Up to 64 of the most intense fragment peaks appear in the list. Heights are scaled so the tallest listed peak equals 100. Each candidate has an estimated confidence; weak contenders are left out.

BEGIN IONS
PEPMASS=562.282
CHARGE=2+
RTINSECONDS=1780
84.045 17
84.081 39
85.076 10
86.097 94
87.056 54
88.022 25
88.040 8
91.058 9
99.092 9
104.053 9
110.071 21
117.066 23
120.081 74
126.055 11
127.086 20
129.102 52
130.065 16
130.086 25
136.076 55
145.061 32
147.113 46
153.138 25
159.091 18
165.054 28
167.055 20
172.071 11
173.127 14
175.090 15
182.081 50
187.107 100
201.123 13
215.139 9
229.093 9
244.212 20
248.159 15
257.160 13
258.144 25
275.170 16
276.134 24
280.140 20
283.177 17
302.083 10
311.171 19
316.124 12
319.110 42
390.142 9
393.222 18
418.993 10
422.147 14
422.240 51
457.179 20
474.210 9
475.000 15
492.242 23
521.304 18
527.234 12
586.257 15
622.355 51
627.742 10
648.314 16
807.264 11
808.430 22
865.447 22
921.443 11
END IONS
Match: SGNGWTVFQK
Probability correct: 0.99
Runners-up: none close
PTMs: none | Theoretical neutral mass: 1122.5458 Da | Matched intensity: 40% | Cleavages seen: 8 of 9 | Protein's organism: Homo sapiens
Fragment assignments: 84.045 imm Q-NH3, 84.081 imm K-NH3, 87.056 imm N, 117.066 a2, 120.081 imm F, 129.102 y1-H2O, 130.086 y1-NH3, 145.061 b2, 147.113 y1, 159.091 imm W, 229.093 int. GNG, 257.160 y2-H2O, 258.144 y2-NH3, 275.170 y2, 316.124 b4, 422.240 y3, 521.304 y4, 622.355 y5, 808.430 y6, 865.447 y7

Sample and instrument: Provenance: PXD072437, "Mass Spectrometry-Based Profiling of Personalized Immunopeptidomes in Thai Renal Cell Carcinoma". Material from Homo sapiens was analysed. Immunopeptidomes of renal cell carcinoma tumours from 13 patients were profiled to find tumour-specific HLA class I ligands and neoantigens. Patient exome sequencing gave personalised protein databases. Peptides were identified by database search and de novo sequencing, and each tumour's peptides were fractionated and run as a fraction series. Experimental condition: material: kidney tumour tissue; clinical group: renal cell carcinoma; extract: HLA class I immunopeptides (W6/32 immunoprecipitation); fraction: 3. The peptides were analyzed without enzymatic digestion. The measurements were made on Q Exactive HF.